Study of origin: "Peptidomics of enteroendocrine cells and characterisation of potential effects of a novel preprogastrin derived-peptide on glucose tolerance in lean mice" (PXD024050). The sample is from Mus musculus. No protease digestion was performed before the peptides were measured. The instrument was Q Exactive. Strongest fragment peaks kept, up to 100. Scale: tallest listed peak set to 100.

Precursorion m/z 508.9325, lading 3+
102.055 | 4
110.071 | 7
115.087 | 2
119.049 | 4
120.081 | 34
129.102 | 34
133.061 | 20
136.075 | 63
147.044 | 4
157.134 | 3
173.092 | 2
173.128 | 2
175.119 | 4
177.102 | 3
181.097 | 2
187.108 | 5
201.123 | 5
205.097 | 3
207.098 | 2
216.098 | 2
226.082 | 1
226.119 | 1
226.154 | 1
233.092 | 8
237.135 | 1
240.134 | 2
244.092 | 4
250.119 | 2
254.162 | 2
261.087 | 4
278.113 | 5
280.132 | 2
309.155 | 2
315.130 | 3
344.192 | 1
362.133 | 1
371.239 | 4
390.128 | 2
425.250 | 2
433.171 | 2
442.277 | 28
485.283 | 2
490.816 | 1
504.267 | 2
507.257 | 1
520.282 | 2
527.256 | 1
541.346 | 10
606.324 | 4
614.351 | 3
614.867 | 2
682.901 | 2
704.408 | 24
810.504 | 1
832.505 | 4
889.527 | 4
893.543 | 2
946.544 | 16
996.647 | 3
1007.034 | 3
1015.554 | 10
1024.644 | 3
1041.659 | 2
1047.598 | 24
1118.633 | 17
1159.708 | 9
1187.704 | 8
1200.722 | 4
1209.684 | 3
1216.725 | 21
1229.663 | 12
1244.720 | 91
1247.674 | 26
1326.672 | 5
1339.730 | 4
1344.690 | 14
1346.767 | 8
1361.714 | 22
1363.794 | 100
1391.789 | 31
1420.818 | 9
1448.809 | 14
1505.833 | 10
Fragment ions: 442.277 (y4) | 541.346 (y5) | 704.408 (y6) | 832.505 (y7) | 889.527 (y8) | 946.544 (y9) | 1047.598 (y10) | 1118.633 (y11) | 1247.674 (y12) | 1361.714 (y13) | 278.113 (b2) | 425.250 (y4-NH3) | 344.192 (y6-NH3^2+) | 1229.663 (y12-H2O) | 1344.690 (y13-NH3) | 261.087 (b2-NH3) | 390.128 (b3-NH3) | 250.119 (a2) | 216.098 (internal-TGG) | 315.130 (internal-NEA) | 102.055 (imm(E)) | 136.075 (imm(Y))
Proposed peptide: YNEATGGKYVPRAV, probability 0.99
Elemental formula: C68H105N19O21
Calculated monoisotopic mass: 1523.7732 Da
Error: +1.6 ppm
Share of listed intensity explained: 35%
Cleavages seen: 10 of 13
Source protein: Tubulin beta-4B chain (Tubb4b, P68372)
Species: Mus musculus
Residues the ladder does not order: P11-V14